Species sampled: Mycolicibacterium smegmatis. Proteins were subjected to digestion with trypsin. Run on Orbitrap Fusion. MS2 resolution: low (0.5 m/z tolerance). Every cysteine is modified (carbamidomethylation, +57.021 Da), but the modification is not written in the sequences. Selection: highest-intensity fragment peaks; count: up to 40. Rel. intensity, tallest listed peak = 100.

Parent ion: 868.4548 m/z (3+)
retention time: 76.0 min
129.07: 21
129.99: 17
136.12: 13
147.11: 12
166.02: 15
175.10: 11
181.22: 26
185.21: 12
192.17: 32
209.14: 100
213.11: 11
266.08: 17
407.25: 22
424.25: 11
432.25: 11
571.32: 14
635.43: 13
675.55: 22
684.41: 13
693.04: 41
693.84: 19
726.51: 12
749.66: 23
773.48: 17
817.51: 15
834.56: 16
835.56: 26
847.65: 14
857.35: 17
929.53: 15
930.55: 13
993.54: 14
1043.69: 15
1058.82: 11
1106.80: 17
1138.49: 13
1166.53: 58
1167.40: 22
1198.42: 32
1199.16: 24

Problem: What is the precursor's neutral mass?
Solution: Computed: 2602.343 Da. Method: (m/z − 1.00728) × 3.

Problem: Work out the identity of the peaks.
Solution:
129.07 y1-H2O
147.11 y1
181.22 a2
209.14 b2
266.08 b3
407.25 y3
424.25 b5
635.43 y5
684.41 b7
693.04 b13++
749.66 b14++
834.56 b16++
993.54 y9
1106.80 y10
1138.49 b11-NH3
1198.42 y22++

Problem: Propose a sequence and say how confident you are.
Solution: AHGSALFERGETQILGVTTLDM[Oxidation]IK, confident, 99%